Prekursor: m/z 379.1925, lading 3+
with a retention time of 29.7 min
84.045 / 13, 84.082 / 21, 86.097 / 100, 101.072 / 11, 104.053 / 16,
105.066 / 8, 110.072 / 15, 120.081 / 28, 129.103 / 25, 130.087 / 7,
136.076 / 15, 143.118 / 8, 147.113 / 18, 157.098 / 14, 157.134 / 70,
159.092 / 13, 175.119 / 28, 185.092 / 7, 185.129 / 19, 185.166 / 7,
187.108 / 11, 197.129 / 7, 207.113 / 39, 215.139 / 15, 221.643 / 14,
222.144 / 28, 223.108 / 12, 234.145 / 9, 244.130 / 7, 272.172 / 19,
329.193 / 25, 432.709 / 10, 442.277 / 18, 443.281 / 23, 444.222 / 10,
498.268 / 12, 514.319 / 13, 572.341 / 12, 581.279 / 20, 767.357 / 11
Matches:
- ALSPWHDGPR (confidence 0.99)
Chemical formula: C51H74N16O14 | Precursor mass error: -1.2 ppm | Matched intensity: 48% | Bonds covered: 7 of 9 | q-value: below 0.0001 | Taxon: Paracoccus denitrificans | Residues the ladder does not order: A1-L2, S3-P4
Fragment matches: 86.097 imm L/I, 110.072 imm H, 157.098 SP-CO internal, 157.134 a2, 159.092 imm W, 175.119 y1, 185.092 SP internal, 185.129 b2, 272.172 y2, 329.193 y3, 432.709 b8++, 444.222 y4, 581.279 y5, 767.357 y6

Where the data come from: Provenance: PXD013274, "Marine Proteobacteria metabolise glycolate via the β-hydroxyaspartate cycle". Sample species: Paracoccus denitrificans PD1222. Sample conditions: strain: PD1222; material: cells; time: mid-exponential phase; extract: SDS lysate, tryptic peptides (SP3). Proteins were digested with trypsin. Mass spectrometer used: Q Exactive.